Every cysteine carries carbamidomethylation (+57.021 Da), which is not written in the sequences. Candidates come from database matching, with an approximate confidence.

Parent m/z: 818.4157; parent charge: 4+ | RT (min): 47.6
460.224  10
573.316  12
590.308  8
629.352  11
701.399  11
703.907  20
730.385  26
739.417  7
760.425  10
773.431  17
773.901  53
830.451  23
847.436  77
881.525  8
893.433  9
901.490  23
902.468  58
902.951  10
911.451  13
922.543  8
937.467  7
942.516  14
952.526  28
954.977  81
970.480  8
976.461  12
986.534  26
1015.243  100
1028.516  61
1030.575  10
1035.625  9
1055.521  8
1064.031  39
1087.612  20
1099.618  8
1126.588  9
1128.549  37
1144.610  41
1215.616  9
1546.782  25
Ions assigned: y11²⁺ at 629.352, y13²⁺ at 730.385, b7 at 773.431, y14²⁺ at 773.901, y7 at 830.451, y15²⁺ at 847.436, y8 at 901.490, b8 at 902.468, y16-NH3²⁺ at 902.951, y16²⁺ at 911.451, y17²⁺ at 954.977, y18²⁺ at 1028.516, y19-NH3²⁺ at 1055.521, y19²⁺ at 1064.031, b10-H2O at 1126.588, y20²⁺ at 1128.549, b10 at 1144.610, b11 at 1215.616, y14 at 1546.782
Sequences that fit:
1. LELAQFAELEAFSQFSSDLDKATQNQLAR (confidence 90%)
Calculated monoisotopic mass: 3269.6204 Da; Explained intensity: 64%; Bond coverage: 13 of 28; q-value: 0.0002; From protein: ATP synthase subunit alpha, chloroplastic (atpA, P56757); Position in protein: 385-413; Protein's organism: Arabidopsis thaliana; Precursor neutral mass: 3269.634 Da; Order not shown by the fragments: L1-A7, S17-D18, L19-K21, T23-R29

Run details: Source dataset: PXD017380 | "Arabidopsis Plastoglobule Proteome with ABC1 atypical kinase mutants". The sample is from Arabidopsis thaliana. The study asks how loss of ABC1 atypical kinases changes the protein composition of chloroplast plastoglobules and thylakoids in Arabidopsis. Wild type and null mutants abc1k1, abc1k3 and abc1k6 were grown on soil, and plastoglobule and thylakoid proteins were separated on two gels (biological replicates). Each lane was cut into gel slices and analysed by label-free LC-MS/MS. The sample: strain: Col-0; time: 2.5 weeks growth; medium: soil, 16 hour photoperiod. The protein sample was treated with trypsin for digestion. What were the spectra measured on? Q Exactive.